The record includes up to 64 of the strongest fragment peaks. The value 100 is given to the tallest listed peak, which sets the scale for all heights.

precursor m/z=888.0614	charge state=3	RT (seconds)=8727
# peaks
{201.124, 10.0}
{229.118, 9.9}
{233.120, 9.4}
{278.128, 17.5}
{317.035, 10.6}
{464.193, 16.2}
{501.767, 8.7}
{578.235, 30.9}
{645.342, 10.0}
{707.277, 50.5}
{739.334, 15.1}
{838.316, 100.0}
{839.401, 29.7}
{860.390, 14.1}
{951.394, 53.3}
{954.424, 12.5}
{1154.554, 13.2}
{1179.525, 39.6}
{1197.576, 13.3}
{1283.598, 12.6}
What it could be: {"FDTSYFVEYFALDLLMENGECR": "90%"}
Mods: none; Calculated monoisotopic mass: 2661.1767 Da; Precursor error: -5.4 ppm; Intensity explained: 72%; Cleavages seen: 8 of 21; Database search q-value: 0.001; Measured neutral mass: 2661.162 Da
Explained peaks: y7 (838.316) | y8 (951.394) | y6 (707.277) | y10 (1179.525) | y5 (578.235) | y2 (278.128) | y4 (464.193) | b7 (860.390) | int. VE-CO (201.124) | int. VE (229.118)

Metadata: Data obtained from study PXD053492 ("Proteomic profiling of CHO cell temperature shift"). Origin (species): Cricetulus griseus. Sample details: strain: CHO-K1 (monoclonal antibody producing); material: cells; medium: SFM-II; treatment: temperature shift to 31 °C. For digestion, trypsin was used. The instrument in this experiment was Orbitrap Eclipse; ions were fragmented by HCD.